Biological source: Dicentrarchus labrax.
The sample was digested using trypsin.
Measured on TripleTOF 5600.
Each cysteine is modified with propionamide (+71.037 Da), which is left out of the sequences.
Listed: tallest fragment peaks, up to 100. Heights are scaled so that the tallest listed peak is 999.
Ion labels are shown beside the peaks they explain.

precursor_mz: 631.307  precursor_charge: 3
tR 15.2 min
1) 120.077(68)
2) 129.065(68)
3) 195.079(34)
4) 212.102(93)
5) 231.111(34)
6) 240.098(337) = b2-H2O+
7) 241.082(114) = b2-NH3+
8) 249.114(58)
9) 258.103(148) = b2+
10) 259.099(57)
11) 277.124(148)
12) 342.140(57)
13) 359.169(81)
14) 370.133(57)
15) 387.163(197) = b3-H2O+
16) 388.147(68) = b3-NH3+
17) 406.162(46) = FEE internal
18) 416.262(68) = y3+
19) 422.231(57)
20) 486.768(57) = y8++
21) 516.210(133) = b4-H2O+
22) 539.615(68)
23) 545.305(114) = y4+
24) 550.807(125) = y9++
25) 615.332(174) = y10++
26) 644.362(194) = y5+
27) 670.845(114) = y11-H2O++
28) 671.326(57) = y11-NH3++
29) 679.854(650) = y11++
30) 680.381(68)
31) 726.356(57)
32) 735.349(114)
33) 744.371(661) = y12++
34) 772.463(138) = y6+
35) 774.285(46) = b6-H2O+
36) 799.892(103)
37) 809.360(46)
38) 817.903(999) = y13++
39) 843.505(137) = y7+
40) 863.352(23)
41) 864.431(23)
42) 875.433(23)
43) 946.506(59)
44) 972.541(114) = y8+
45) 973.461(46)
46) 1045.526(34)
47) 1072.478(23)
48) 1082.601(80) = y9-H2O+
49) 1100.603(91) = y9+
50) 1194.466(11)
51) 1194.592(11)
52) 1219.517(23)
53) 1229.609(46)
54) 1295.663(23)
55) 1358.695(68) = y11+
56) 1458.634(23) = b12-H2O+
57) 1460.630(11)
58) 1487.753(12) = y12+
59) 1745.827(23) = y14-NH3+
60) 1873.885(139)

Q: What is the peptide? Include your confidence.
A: {"EQFEEEQEAKVELQR": "99%"}

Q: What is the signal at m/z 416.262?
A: Peak at m/z 416.262, assigned y3+: the last 3 residues (LQR), charge 1+.